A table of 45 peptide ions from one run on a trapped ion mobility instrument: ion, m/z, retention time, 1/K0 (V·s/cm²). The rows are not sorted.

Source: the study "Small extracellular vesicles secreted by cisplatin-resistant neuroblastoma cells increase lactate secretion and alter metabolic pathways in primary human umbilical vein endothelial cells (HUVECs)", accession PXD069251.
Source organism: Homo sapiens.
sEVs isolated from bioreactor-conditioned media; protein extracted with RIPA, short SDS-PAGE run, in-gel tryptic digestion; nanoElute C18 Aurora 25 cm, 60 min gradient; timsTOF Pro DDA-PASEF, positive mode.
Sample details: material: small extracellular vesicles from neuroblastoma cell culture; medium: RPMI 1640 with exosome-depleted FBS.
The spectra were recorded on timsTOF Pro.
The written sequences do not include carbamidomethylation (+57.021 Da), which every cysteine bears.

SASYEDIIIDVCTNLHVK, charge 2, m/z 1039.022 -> 1/K0 1.281, RT 46.9 min
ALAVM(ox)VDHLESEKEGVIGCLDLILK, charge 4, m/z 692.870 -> 1/K0 0.922, RT 48.4 min
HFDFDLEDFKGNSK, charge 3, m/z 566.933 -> 1/K0 0.844, RT 31.8 min
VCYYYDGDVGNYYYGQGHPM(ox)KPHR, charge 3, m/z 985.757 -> 1/K0 1.056, RT 23.4 min
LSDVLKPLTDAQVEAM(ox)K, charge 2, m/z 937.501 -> 1/K0 1.161, RT 31.8 min
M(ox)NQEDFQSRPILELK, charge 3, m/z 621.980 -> 1/K0 0.899, RT 29.2 min
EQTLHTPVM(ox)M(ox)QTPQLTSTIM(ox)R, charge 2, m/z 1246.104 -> 1/K0 1.241, RT 27.2 min
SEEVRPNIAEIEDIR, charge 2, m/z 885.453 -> 1/K0 1.098, RT 31.7 min
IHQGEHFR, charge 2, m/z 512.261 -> 1/K0 0.839, RT 8.9 min
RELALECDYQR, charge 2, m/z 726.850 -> 1/K0 0.983, RT 17.9 min
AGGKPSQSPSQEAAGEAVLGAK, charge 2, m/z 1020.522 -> 1/K0 1.137, RT 17.7 min
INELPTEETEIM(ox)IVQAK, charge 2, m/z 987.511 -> 1/K0 1.161, RT 37.1 min
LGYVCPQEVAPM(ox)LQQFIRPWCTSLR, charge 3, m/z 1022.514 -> 1/K0 1.034, RT 53.4 min
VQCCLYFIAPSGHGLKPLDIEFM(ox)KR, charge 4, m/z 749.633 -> 1/K0 0.995, RT 40.2 min
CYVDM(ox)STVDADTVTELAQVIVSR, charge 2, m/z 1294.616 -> 1/K0 1.316, RT 55.6 min
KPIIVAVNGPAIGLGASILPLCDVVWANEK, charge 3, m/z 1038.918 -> 1/K0 1.116, RT 57.0 min
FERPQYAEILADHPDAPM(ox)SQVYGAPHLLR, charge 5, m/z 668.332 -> 1/K0 0.983, RT 35.7 min
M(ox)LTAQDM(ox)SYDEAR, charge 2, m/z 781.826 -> 1/K0 0.995, RT 15.6 min
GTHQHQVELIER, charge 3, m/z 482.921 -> 1/K0 0.792, RT 11.2 min
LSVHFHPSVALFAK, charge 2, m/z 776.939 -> 1/K0 1.082, RT 33.0 min
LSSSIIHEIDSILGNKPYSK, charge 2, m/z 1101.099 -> 1/K0 1.288, RT 45.6 min
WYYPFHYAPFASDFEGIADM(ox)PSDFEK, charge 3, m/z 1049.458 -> 1/K0 1.016, RT 52.9 min
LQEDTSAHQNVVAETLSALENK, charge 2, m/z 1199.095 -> 1/K0 1.292, RT 42.8 min
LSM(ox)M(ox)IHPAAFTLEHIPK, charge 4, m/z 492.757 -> 1/K0 0.802, RT 30.1 min
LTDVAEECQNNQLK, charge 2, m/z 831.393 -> 1/K0 1.037, RT 18.5 min
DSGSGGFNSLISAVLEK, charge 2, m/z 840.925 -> 1/K0 1.058, RT 54.2 min
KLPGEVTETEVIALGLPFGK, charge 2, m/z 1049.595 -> 1/K0 1.211, RT 48.3 min
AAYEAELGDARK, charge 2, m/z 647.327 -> 1/K0 0.949, RT 14.2 min
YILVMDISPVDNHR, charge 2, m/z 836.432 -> 1/K0 1.097, RT 38.2 min
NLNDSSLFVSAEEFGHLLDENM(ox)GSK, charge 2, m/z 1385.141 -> 1/K0 1.360, RT 53.1 min
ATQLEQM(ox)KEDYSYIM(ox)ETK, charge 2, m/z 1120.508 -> 1/K0 1.239, RT 22.3 min
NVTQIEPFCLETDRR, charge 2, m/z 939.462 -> 1/K0 1.109, RT 31.9 min
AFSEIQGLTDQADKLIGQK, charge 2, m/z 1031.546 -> 1/K0 1.181, RT 43.2 min
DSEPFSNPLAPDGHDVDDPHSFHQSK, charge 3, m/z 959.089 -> 1/K0 0.962, RT 27.6 min
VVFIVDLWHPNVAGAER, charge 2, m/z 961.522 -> 1/K0 1.159, RT 47.5 min
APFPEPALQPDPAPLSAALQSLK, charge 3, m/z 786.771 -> 1/K0 1.061, RT 53.7 min
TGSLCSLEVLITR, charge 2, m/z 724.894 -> 1/K0 0.992, RT 44.5 min
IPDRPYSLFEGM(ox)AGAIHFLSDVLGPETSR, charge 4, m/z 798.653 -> 1/K0 1.035, RT 54.0 min
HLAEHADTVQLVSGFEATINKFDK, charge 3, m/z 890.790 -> 1/K0 1.122, RT 42.6 min
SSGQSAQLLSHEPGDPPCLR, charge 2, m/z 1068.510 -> 1/K0 1.231, RT 25.4 min
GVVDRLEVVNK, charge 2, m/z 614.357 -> 1/K0 0.920, RT 22.0 min
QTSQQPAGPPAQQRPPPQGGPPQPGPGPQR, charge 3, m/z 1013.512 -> 1/K0 0.974, RT 15.5 min
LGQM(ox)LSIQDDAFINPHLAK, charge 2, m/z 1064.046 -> 1/K0 1.206, RT 37.4 min
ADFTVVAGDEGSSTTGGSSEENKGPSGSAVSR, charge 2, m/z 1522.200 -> 1/K0 1.395, RT 22.4 min
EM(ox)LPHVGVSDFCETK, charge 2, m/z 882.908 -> 1/K0 1.098, RT 28.1 min